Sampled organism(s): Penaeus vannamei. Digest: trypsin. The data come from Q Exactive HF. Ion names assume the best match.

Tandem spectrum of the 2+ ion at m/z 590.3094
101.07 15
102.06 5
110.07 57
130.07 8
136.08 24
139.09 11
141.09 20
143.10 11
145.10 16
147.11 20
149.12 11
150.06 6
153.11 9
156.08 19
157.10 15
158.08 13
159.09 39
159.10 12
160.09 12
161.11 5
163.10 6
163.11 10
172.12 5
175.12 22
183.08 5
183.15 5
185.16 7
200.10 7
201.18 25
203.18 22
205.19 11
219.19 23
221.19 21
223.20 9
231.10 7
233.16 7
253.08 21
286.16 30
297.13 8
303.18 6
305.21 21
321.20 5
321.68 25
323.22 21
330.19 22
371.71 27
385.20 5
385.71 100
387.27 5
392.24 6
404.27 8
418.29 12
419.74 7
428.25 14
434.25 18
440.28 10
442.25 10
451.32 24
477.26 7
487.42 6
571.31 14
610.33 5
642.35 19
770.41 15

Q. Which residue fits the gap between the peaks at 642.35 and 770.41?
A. A residue mass of 128.06, that of glutamine (Q), matches the observed gap of 128.06.

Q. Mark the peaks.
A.
| m/z | ion |
|---|---|
| 385.71 | b4++ |
| 110.07 | immonium H |
| 305.21 | cleaved tag |
| 642.35 | b3 |
| 434.25 | b1 |
| 101.07 | immonium Q |
| 770.41 | b4 |
| 571.31 | b2 |
| 442.25 | b5++ |
| 297.13 | y2 |
| 150.06 | y1 |
| 102.06 | immonium E |

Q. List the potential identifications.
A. (+304.21)-EHAQIFM
Assignment confidence: 95%

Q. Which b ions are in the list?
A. b1, b2, b3, b4 and b5.

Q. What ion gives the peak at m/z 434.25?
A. At m/z 434.25: b1, corresponding to the first residue (E), charge 1+.

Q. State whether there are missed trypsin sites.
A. The peptide contains none.